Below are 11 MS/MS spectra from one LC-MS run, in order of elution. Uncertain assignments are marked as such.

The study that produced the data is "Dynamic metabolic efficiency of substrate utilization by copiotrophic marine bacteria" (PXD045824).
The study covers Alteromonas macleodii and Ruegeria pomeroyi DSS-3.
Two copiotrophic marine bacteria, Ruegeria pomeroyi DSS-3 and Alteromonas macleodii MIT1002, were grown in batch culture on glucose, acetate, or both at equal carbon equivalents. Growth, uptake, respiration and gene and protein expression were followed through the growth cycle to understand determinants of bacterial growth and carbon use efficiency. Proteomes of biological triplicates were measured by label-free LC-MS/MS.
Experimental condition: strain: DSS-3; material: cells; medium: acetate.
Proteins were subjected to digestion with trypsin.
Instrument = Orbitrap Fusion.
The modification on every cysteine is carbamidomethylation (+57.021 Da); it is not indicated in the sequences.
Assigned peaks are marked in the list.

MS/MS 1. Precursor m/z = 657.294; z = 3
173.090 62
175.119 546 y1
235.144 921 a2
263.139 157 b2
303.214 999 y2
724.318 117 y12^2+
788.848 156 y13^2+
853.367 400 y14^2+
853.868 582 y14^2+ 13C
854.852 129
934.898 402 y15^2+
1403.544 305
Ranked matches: {"VYEEGRDDVENDEDKR at M+2": 0.90}
Formula: C79H122N24O35 | Protein: DNA topoisomerase 1 (topA, Q5LNX4)

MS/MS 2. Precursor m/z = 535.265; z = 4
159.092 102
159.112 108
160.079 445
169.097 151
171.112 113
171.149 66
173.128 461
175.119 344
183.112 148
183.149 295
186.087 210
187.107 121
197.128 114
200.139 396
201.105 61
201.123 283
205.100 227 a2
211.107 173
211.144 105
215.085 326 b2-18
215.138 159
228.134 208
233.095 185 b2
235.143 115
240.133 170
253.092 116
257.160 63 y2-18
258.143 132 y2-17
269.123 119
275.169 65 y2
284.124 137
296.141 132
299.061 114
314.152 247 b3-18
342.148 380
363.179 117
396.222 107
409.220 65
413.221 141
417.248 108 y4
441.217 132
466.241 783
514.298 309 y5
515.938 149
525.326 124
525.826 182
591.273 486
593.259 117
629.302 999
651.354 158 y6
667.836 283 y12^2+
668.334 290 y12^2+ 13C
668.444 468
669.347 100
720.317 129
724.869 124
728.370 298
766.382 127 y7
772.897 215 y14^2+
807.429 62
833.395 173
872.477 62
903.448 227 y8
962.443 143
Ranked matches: {"MTVSGDPLGQFVHDHPAAQK at M+3": 0.90}
Formula: C93H143N27O29S | Protein: Formamidopyrimidine-DNA glycosylase (mutM, Q5LWT9)

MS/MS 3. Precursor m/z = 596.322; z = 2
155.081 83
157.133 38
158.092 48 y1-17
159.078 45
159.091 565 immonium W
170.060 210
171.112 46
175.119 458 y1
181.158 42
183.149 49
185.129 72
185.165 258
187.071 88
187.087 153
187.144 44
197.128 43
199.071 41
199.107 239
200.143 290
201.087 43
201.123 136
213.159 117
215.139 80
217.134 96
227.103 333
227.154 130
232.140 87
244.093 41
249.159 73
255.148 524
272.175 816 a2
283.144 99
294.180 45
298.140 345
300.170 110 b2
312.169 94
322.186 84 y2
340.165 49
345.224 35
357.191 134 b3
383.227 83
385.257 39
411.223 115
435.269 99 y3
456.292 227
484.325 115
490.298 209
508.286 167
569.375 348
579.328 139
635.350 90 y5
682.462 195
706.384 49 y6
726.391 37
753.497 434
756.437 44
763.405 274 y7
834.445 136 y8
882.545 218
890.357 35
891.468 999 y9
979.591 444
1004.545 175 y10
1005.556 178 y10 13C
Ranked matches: {"WLGAGAAELFR at M+1": 0.99}
Formula: C56H83N15O14 | Protein: DNA-binding transcriptional regulator NtrC (ntrC, Q5LRN8)

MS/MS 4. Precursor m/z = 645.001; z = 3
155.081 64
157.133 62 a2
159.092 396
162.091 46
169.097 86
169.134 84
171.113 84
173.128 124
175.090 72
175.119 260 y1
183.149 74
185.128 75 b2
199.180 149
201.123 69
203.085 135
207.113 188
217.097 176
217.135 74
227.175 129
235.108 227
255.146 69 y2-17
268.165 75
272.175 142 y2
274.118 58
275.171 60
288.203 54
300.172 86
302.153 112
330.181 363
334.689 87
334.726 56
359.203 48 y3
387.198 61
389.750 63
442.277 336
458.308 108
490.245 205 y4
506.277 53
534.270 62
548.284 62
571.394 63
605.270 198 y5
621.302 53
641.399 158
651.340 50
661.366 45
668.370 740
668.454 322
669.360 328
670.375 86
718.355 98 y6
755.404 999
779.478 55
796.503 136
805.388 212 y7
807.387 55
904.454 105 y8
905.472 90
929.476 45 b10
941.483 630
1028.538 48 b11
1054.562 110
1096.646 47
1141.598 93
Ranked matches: {"LAIGPGYAEGVVSLDMSPR at M+1": 0.99}
Formula: C85H138N22O27S | Protein: Fructose-1,6-bisphosphatase (glpX, Q5LSN4)

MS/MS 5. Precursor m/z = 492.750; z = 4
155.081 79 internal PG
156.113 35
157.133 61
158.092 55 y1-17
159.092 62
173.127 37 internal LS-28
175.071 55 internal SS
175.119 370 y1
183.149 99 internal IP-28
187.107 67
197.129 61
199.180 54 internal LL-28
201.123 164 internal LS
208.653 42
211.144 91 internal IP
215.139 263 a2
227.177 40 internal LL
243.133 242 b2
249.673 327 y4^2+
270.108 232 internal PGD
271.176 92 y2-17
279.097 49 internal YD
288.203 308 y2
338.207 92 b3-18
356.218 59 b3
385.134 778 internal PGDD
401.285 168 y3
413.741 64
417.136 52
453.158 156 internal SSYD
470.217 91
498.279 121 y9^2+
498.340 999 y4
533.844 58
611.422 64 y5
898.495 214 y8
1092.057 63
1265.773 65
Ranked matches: {"ELLSSYDYPGDDIPIIR at M+2": 0.99}
Formula: C89H136N20O30 | Protein: Elongation factor Tu (tuf1, Q5LMR5)

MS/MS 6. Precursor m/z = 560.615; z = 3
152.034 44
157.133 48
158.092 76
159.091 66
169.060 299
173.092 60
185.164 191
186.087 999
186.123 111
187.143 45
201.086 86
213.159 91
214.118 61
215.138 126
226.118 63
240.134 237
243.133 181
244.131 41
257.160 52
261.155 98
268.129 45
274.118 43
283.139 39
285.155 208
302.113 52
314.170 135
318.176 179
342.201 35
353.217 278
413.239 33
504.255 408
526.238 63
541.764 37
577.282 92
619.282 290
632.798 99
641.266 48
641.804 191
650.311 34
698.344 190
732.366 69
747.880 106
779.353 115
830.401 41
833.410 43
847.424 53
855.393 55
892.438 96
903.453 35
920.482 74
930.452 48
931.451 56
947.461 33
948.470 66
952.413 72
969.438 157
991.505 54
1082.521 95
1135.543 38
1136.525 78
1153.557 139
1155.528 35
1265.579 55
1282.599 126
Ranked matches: no peptide assigned

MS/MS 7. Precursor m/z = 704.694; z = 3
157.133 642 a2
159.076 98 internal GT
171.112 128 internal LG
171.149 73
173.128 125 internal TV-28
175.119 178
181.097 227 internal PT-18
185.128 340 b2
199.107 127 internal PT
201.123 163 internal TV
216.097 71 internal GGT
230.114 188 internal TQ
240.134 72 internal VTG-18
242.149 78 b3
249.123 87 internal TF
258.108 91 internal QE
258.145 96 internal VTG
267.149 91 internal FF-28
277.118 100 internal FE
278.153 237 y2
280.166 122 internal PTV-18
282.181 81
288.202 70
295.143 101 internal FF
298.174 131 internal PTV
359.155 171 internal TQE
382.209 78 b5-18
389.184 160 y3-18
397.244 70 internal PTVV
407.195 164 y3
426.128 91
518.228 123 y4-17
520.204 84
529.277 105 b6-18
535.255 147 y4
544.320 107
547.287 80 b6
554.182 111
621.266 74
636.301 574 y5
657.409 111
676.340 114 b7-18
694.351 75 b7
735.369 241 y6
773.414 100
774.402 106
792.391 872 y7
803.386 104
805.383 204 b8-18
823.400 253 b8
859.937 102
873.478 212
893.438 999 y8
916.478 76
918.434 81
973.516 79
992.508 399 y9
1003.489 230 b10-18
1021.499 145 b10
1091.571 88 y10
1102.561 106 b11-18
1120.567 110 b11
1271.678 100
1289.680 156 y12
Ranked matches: {"ALGGTFFEPTVVTGVTQEMK": 0.99}
Formula: C95H150N22O30S | Protein: Succinate-semialdehyde dehydrogenase (gabD-2, Q5LN84)

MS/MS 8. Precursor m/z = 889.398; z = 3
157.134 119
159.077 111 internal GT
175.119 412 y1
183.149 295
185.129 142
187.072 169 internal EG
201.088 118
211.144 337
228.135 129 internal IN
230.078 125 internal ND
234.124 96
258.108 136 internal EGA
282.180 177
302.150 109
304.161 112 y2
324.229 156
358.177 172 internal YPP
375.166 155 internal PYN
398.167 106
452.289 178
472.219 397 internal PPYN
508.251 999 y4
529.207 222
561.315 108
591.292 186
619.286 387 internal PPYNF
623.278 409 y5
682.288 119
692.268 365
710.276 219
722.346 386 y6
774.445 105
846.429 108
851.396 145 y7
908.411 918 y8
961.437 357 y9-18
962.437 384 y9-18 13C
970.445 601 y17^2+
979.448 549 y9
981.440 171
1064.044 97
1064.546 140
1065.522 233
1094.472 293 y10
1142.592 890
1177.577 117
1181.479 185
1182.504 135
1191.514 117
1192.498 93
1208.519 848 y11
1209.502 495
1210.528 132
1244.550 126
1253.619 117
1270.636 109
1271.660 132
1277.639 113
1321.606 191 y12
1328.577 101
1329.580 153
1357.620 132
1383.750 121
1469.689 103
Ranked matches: {"M[+15.9949]GTEGAYPPYNFINDAGEVDGFER at M+1": 0.45, "MGTEGAYP[+15.9949]PYNFINDAGEVDGFER at M+1": 0.20, "MGTEGAYPP[+15.9949]YNFINDAGEVDGFER at M+1": 0.20}
Protein: His/Glu/Gln/Arg/opine family ABC transporter, periplasmic His/Glu/Gln/Arg/opine family-binding protein (SPO1306, Q5LTV6)

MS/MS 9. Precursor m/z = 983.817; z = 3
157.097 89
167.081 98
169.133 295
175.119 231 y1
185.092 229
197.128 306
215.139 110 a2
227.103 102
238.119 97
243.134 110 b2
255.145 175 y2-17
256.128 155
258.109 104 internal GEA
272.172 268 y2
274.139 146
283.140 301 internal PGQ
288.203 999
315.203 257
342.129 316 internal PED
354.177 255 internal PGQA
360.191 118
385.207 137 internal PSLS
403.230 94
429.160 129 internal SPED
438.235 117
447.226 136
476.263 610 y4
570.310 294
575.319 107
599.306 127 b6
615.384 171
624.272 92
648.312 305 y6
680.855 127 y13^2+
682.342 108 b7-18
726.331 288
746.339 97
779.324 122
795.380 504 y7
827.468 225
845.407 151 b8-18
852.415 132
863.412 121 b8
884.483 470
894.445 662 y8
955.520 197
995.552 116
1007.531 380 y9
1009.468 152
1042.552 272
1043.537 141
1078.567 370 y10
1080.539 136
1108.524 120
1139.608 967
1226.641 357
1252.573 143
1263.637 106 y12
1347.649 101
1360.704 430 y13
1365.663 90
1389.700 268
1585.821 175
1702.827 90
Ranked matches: {"LEGEAVTYPSLSPEDPGQAIVFGDGFPR at M+1": 0.90}
Formula: C133H198N32O44

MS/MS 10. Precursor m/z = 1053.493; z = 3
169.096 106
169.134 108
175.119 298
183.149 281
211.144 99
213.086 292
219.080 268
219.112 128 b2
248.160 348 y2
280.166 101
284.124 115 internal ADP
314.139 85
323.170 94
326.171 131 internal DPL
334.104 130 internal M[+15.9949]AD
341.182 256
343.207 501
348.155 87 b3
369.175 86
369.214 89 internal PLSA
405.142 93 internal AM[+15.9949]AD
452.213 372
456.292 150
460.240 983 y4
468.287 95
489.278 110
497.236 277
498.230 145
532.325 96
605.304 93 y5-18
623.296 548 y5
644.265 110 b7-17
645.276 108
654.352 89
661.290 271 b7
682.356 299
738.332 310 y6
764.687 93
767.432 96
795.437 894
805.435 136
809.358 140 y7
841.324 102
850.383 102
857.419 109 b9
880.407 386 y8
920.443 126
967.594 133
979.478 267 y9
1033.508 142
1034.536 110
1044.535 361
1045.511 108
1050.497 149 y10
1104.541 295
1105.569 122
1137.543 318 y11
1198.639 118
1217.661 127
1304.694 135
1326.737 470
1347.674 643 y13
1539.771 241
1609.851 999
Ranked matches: {"FAEAGANPVITMGFAM[+15.9949]ADPLSAVAADYPDTK at M+1": 0.50, "FAEAGANPVITM[+15.9949]GFAMADPLSAVAADYPDTK at M+1": 0.35}
Protein: Sugar ABC transporter, periplasmic sugar-binding protein (SPO0379, Q5LXG2)

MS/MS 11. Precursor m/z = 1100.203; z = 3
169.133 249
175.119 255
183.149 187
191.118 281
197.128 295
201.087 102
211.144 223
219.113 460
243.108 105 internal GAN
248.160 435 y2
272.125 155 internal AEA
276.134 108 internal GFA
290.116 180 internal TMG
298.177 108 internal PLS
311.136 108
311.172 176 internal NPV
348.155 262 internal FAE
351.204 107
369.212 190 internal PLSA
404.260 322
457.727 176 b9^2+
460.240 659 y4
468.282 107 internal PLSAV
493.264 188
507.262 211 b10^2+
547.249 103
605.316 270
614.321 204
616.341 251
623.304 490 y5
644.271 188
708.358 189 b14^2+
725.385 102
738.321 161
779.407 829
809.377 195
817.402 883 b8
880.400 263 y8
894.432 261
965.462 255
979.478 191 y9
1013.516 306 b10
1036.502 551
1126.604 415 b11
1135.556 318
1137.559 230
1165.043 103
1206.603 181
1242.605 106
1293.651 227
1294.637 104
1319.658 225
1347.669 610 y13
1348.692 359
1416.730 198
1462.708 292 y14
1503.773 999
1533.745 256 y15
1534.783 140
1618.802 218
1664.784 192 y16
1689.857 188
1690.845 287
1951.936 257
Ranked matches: {"RFAEAGANPVITMGFAMADPLSAVAADYPDTK at M+1": 0.99}
Formula: C146H225N37O46S2 | Protein: Sugar ABC transporter, periplasmic sugar-binding protein (SPO0379, Q5LXG2)